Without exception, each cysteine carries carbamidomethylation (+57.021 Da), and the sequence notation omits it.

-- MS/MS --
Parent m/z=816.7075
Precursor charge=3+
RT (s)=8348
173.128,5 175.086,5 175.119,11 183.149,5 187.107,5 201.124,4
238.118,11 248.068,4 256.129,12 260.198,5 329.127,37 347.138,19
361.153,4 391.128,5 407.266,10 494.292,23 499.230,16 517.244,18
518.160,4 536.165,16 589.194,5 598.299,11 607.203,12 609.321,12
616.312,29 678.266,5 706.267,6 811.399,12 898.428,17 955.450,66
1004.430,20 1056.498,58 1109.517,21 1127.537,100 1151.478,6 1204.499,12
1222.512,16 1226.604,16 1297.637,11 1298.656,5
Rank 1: VSCLGVTDDGM(+15.99)AVATGSW(+15.99)DSFLK
Match probability: 90%
Alternatives: n/a
Mods: oxidation on M11 and oxidation on W18 | Elemental formula: C104H162N26O38S2 | Precursor error: +0.9 ppm | Share of listed intensity explained: 85% | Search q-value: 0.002 | Observed mass: 2447.101 Da | Residues whose order the peaks leave open: V1-S2, L4-G5, T7-G10, L22-K23
Peak identities: int(VT-CO) at 173.128; b2 at 187.107; int(VT) at 201.124; int(SC) at 248.068; y2 at 260.198; b3-H2O at 329.127; b3 at 347.138; int(SCL) at 361.153; int(DGM(+15.99)A) at 391.128; y3 at 407.266; y4 at 494.292; b5-H2O at 499.230; b5 at 517.244; b6-H2O at 598.299; y5 at 609.321; b6 at 616.312; y6 at 811.399; y7 at 898.428; y8 at 955.450; b10 at 1004.430; y9 at 1056.498; y10-H2O at 1109.517; y10 at 1127.537; b11 at 1151.478; b12-H2O at 1204.499; b12 at 1222.512; y11 at 1226.604; y12 at 1297.637

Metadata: Sample: Mus musculus. Proteolytic enzyme: trypsin. Tandem mass spectra were obtained on Q Exactive Plus.